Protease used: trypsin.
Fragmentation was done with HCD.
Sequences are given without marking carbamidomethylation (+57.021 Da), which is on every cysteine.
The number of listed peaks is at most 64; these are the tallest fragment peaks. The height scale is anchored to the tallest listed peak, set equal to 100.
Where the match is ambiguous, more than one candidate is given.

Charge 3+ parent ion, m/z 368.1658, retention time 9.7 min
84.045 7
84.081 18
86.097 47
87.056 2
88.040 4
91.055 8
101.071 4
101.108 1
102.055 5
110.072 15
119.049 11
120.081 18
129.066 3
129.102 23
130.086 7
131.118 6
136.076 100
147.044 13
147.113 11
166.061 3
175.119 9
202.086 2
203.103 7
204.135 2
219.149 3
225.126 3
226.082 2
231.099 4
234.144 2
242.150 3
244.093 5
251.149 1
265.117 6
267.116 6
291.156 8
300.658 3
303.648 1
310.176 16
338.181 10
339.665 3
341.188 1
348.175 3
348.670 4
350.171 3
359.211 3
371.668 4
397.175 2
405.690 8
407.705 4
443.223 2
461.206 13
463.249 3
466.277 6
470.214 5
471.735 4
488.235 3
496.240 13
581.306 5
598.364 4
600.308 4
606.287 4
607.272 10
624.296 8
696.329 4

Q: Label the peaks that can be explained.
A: 84.045 is E-18 immonium; 84.081 is K-17 immonium; 87.056 is N immonium; 88.040 is D immonium; 101.108 is K immonium; 102.055 is E immonium; 136.076 is Y immonium; 175.119 is y1; 225.126 is y3-17^2; 265.117 is a2; 291.156 is y4^2; 338.181 is y2; 339.665 is y5-18^2; 348.670 is y5^2; 397.175 is y6-17^2; 405.690 is y6^2; 461.206 is y7-18^2; 466.277 is y3; 470.214 is y7^2; 581.306 is y4; 696.329 is y5

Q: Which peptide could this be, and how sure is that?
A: YENN[Deamidated]DKYR
Est. probability: 0.95

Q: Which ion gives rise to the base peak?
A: The ion observed at m/z 136.076 is Y immonium. It represents the immonium ion of tyrosine.

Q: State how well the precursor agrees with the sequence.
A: The calculated m/z equals 368.1648; accordingly, the error equals +2.6 ppm.